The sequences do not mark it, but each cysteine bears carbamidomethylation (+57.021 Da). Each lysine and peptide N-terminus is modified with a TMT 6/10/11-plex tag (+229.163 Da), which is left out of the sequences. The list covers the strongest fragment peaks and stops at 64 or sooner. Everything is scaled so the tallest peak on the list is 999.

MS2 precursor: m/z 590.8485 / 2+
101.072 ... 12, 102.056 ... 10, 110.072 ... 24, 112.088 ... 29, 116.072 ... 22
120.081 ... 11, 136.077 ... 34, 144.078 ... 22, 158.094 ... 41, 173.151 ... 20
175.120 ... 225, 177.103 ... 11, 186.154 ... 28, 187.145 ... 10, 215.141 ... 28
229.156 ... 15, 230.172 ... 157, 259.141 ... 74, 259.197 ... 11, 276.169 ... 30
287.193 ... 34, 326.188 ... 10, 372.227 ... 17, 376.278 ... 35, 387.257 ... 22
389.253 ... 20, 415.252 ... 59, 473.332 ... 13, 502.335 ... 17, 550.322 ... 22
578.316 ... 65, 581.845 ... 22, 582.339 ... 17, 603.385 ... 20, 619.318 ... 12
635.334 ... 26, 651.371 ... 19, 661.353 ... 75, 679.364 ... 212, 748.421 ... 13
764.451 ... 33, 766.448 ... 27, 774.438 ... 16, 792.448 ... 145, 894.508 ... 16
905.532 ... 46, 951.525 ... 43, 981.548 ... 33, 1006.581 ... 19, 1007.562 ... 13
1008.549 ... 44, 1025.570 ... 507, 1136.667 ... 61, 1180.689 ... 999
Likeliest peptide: GQYTIITR - confident
Modified residues: only the fixed ones
Formula: C50[13C]4H90N13[15N]O15
Calculated monoisotopic mass: 1179.6815 Da
Explained intensity: 72%
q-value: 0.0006
Observed mass: 1179.682 Da
Specificity: one end was not made by the enzyme
Residues the ladder does not order: none
Fragment ions: imm. Q at 101.07; imm. R-NH3 at 112.09; imm. Y at 136.08; y1-NH3 at 158.09; y1 at 175.12; intact tag at 230.17; y2-NH3 at 259.14; a1 at 259.20; y2 at 276.17; b1 at 287.19; y3-NH3 at 372.23; a2 at 387.26; y3 at 389.25; b2 at 415.25; y4 at 502.34; a3 at 550.32; b3 at 578.32; prec-H2O++ at 581.85; prec-NH3++ at 582.34; y5 at 603.39; a4 at 651.37; b4-H2O at 661.35; b4 at 679.36; a5 at 764.45; y6 at 766.45; b5-H2O at 774.44; b5 at 792.45; y7 at 894.51; b6 at 905.53; b7 at 1006.58; prec at 1180.69

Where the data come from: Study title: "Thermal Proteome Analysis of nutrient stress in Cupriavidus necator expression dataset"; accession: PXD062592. The sample comes from Cupriavidus necator H16. Cells lysed in urea or heated over a 30–100 °C gradient then lysed; tryptic digestion, TMT-10plex labelling for thermal profiling; nano-LC C18, 300 min gradient; Q Exactive positive mode, top-12 DDA HCD; MaxQuant search. Recorded for this sample: strain: H16; material: cells. Digest: trypsin. The instrument in this experiment was Q Exactive. The software merged each recognised isotope cluster into one peak at charge 1.